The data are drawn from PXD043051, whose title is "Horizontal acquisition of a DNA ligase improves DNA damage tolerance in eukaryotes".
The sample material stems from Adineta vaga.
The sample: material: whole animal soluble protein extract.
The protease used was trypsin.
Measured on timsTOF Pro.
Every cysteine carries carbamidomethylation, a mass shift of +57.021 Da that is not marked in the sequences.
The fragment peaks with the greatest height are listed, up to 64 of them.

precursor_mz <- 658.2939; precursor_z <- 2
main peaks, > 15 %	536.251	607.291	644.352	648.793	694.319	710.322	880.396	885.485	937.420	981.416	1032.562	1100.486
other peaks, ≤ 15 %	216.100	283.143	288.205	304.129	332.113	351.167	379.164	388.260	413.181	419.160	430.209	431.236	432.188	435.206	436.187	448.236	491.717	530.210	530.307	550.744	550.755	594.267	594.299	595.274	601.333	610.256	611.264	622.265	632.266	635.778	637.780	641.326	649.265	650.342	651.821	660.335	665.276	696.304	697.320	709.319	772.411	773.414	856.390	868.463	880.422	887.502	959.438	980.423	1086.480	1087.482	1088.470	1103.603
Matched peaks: [(435.206, "y3"), (536.251, "y4"), (607.291, "y5"), (694.319, "y6"), (880.396, "y7"), (937.420, "y8"), (1100.486, "y9"), (550.744, "y9^2"), (216.100, "b2"), (379.164, "b3"), (436.187, "b4"), (622.265, "b5"), (432.188, "y7-17^2"), (419.160, "b4-17"), (351.167, "a3"), (594.267, "a5")]
Hits:
1) SQYGWSATMER	99%
Molecular formula: C56H82N16O19S; Calculated mass: 1314.5663 Da; Error: +5.3 ppm; Bonds covered: 7 of 10; Precursor neutral mass: 1314.573 Da; Order not shown by the fragments: S1-Q2, M9-R11